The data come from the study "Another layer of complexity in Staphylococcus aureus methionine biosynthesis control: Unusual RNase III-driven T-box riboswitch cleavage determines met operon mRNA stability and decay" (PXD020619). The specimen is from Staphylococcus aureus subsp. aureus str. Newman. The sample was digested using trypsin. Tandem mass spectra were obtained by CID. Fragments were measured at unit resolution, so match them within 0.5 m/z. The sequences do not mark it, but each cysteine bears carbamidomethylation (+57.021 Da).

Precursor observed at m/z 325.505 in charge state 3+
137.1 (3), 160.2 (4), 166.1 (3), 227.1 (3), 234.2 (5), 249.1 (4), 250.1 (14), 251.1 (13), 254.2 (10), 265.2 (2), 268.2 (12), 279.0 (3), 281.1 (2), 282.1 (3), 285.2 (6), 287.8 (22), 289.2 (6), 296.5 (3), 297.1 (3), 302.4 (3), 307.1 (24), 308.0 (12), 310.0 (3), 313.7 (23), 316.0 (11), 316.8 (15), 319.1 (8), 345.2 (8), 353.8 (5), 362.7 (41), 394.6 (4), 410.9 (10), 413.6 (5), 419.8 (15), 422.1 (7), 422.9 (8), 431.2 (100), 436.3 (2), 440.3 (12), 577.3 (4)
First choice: IHFHGNNK[Label:13C(6)15N(2)], confident
Modifications: a heavy SILAC label on K8
Molecular formula: C37[13C]6H63N13[15N]2O11
Explained intensity: 47%
Protein: Diaminopimelate decarboxylase (lysA, A0A0H3KCP4)
Location: 101-108
Organism: Staphylococcus aureus
Measured neutral mass: 973.493 Da
Fragment assignments:
137.1 3 unassigned
160.2 4 unassigned
166.1 3 unassigned
227.1 3 unassigned
234.2 5 unassigned
249.1 4 unassigned
250.1 14 unassigned
251.1 13 unassigned
254.2 10 unassigned
265.2 2 unassigned
268.2 12 b4++
279.0 3 unassigned
281.1 2 unassigned
282.1 3 unassigned
285.2 6 unassigned
287.8 22 b5-H2O++ or y7+++
289.2 6 y5++
296.5 3 unassigned
297.1 3 unassigned
302.4 3 unassigned
307.1 24 unassigned
308.0 12 unassigned
310.0 3 unassigned
313.7 23 unassigned
316.0 11 unassigned
316.8 15 unassigned
319.1 8 unassigned
345.2 8 unassigned
353.8 5 unassigned
362.7 41 y6++
394.6 4 unassigned
410.9 10 b7++
413.6 5 unassigned
419.8 15 unassigned
422.1 7 unassigned
422.9 8 unassigned
431.2 100 y7++
436.3 2 unassigned
440.3 12 y4
577.3 4 y5